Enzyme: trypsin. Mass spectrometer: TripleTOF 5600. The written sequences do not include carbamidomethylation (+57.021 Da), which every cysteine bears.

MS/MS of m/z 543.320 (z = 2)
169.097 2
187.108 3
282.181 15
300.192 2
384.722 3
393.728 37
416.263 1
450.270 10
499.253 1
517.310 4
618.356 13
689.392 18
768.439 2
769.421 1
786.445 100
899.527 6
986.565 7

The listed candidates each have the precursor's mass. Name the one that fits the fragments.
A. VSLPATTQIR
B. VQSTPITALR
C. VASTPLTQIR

It is A, VSLPATTQIR. Series b and y, matched ions: 11 for A, 1 for B and 3 for C.

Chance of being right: 0.99
Annotation: y(3)+ 416.263, y(4)+ 517.310, y(5)+ 618.356, y(6)+ 689.392, y(7)+ 786.445, y(7)++ 393.728, y(8)+ 899.527, y(8)++ 450.270, y(9)+ 986.565, b(2)+ 187.108, b(3)+ 300.192, y(7)-H2O+ 768.439, y(7)-NH3+ 769.421, y(7)-H2O++ 384.722, b(2)-H2O+ 169.097, b(3)-H2O+ 282.181, int(PATTQ) 499.253